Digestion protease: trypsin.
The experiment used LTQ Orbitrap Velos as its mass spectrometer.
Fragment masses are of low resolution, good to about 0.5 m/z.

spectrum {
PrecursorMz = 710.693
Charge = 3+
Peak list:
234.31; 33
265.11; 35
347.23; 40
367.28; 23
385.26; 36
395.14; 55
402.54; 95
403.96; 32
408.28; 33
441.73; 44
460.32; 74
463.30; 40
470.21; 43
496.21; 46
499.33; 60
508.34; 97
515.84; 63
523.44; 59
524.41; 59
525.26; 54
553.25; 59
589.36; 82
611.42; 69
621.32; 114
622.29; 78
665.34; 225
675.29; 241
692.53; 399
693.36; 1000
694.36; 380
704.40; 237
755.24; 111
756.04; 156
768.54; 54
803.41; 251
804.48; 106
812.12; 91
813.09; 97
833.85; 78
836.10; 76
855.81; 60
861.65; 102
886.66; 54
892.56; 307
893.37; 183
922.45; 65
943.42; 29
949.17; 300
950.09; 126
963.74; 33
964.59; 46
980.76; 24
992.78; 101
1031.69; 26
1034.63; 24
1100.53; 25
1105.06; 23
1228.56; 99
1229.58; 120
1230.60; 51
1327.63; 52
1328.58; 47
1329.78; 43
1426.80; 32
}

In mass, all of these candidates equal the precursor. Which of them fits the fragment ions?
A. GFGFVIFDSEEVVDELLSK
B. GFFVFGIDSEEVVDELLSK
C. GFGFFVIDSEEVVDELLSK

Choose A, GFGFVIFDSEEVVDELLSK. Totals of matched b and y ions: 19 for A, 14 for B and 15 for C.

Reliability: 99%
Annotation: y3 at 347.23; y7(2+) at 402.54; y4 at 460.32; b5 at 508.34; y5 at 589.36; b6 at 621.32; y6 at 704.40; y13(2+) at 755.24; b7 at 768.54; y7 at 803.41; y7 isotope at 804.48; y14(2+) at 812.12; b15(2+) at 836.10; y15(2+) at 861.65; b16(2+) at 892.56; b17(2+) at 949.17; y17(2+) at 963.74; b18(2+) at 992.78; y9 at 1031.69; b11 at 1228.56; b12 at 1327.63; b12 isotope at 1328.58; b13 at 1426.80